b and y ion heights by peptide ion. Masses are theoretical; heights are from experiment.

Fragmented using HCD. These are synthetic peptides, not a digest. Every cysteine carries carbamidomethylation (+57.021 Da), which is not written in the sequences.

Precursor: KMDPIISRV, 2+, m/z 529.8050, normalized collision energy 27
118.086|6 [y1]
260.143|82 [b2]
274.187|5 [y2]
342.724|35 [y6++]
361.219|35 [y3]
375.170|493 [b3]
400.237|20 [y7++]
471.265|32 [b8++]
474.303|38 [y4]
587.388|27 [y5]
684.440|999 [y6]
698.391|23 [b6]
785.423|3 [b7]
799.467|415 [y7]
930.508|309 [y8]

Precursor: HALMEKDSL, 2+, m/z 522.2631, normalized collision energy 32
110.071|938 [imm H]
132.102|110 [y1]
209.103|999 [b2]
219.134|209 [y2]
322.187|234 [b3]
334.161|23 [y3]
355.686|23 [b6++]
413.200|409 [b7++]
453.228|195 [b4]
456.716|300 [b8++]
462.256|225 [y4]
582.270|296 [b5]
591.298|121 [y5]
710.365|87 [b6]
722.339|175 [y6]
825.392|83 [b7]
835.423|268 [y7]
906.460|191 [y8]
912.424|19 [b8]

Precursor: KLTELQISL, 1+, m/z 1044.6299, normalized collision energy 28
585.361|245 [b5]
713.419|473 [b6]
826.503|999 [b7]
913.535|369 [b8]

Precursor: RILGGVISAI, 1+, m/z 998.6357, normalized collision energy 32
270.192|264 [b2]
383.277|232 [b3]
403.255|144 [y4]
440.298|423 [b4]
596.388|273 [b6]
709.472|328 [b7]
796.504|387 [b8]
867.541|999 [b9]

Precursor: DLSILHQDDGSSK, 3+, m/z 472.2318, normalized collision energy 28
147.113|39 [y1]
229.118|151 [b2]
234.145|20 [y2]
316.150|22 [b3]
378.198|59 [y4]
437.188|234 [y8++]
493.225|33 [y5]
493.731|281 [y9++]
550.273|108 [y10++]
593.789|999 [y11++]
608.252|31 [y6]
650.331|10 [y12++]
736.311|77 [y7]
873.370|75 [y8]
986.454|33 [y9]

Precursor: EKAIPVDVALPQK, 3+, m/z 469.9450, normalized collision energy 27
147.113|118 [y1]
243.158|33 [y4++]
258.145|109 [b2]
270.163|80 [b5++]
328.211|57 [y6++]
329.182|30 [b3]
372.224|999 [y3]
377.211|60 [b7++]
426.745|103 [b8++]
442.266|195 [b4]
462.263|39 [b9++]
483.785|60 [y9++]
485.308|339 [y4]
556.345|659 [y5]
638.387|95 [b6]
655.414|210 [y6]
753.414|554 [b7]
770.441|524 [y7]
852.483|58 [b8]
869.509|31 [y8]
923.520|67 [b9]

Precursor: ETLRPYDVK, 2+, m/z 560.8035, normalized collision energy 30
147.113|377 [y1]
246.181|869 [y2]
361.208|33 [y3]
496.282|45 [y8++]
500.283|59 [b4]
621.324|80 [y5]
760.399|29 [b6]
875.426|999 [b7]
974.494|188 [b8]

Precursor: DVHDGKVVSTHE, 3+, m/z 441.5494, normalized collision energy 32
148.060|176 [y1]
215.103|71 [b2]
285.119|858 [y2]
286.637|37 [y5++]
326.656|84 [b6++]
352.162|386 [b3]
376.190|139 [b7++]
386.167|267 [y3]
400.219|92 [y7++]
425.725|40 [b8++]
428.730|85 [y8++]
467.188|305 [b4]
473.199|913 [y4]
486.243|103 [y9++]
524.210|184 [b5]
554.773|528 [y10++]
572.267|999 [y5]
652.305|446 [b6]
671.336|288 [y6]
751.373|107 [b7]
856.452|82 [y8]
971.479|87 [y9]

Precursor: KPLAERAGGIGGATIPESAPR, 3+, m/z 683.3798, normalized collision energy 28
175.119|53 [y1]
226.155|34 [b2]
272.172|33 [y2]
328.672|218 [y6++]
385.214|23 [y7++]
430.241|89 [y4]
497.296|36 [b10++]
559.283|27 [y5]
589.836|67 [b13++]
640.359|267 [b14++]
656.336|723 [y6]
696.902|180 [b15++]
755.410|47 [y16++]
769.420|72 [y7]
855.450|170 [y18++]
870.468|74 [y8]
911.992|334 [y19++]
960.518|999 [y20++]
1055.548|35 [y11]
1392.796|24 [b15]

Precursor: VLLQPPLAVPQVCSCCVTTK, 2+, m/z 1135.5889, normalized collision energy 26
147.113|3 [y1]
213.160|77 [b2]
248.160|4 [y2]
326.244|52 [b3]
349.208|13 [y3]
454.302|73 [b4]
551.355|23 [b5]
670.294|9 [y11++]
761.492|20 [b7]
832.529|43 [b8]
855.370|8 [y7]
860.415|8 [y15++]
908.941|999 [y16++]
931.598|123 [b9]
972.971|39 [y17++]
1015.401|19 [y8]
1029.513|19 [y18++]
1114.469|3 [y9]
1339.580|209 [y11]
1438.649|37 [y12]
1509.686|21 [y13]
1719.823|17 [y15]
1816.875|39 [y16]